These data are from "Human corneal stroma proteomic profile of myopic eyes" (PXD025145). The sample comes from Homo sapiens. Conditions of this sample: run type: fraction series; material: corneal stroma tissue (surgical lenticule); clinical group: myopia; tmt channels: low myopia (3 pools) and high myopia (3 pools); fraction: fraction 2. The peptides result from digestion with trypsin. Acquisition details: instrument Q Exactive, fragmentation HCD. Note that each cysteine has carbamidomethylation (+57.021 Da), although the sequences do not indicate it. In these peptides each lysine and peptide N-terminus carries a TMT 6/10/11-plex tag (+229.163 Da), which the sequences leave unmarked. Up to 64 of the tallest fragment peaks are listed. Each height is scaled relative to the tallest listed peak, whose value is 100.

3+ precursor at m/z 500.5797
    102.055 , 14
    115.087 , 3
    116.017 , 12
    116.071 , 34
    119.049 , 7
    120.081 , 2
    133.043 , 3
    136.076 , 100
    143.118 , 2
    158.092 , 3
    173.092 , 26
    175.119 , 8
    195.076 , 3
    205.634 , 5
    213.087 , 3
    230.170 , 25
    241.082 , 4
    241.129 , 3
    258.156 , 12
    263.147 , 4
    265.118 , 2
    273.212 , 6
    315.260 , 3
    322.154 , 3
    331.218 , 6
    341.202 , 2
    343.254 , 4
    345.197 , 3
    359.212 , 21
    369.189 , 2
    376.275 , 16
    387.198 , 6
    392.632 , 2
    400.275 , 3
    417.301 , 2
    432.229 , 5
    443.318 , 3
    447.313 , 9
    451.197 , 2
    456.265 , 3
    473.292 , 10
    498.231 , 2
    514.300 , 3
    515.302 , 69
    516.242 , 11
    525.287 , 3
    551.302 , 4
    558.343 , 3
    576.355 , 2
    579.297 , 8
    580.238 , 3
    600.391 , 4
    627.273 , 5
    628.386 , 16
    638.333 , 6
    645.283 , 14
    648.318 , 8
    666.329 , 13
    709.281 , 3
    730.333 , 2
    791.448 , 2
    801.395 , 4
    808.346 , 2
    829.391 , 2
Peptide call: LGDLYEEEM[Oxidation]R (very strong)
PTMs: oxidation on M9
Formula: C61[13C]4H103N14[15N]O23S
Bond coverage: 9 of 9
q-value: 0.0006
Source protein: Vimentin (VIM, P08670)
Taxon: Homo sapiens
Precursor neutral mass: 1498.717 Da
Order taken from the database: none
Identified fragments: 136.076 [Y immonium]; 515.302 [b3]; 230.170 [whole tag]; 628.386 [b4]; 645.283 [y5-CH4SO]; 102.055 [E immonium]; 258.156 [y2-CH4SO]; 516.242 [y4-CH4SO]; 175.119 [y1]; 387.198 [y3-CH4SO]; 600.391 [a4]; 343.254 [b1]; 158.092 [y1-NH3]; 400.275 [b2]; 322.154 [y2]; 580.238 [y4]; 709.281 [y5]; 315.260 [a1]; 451.197 [y3]; 808.346 [y6-CH4SO]; 791.448 [b5]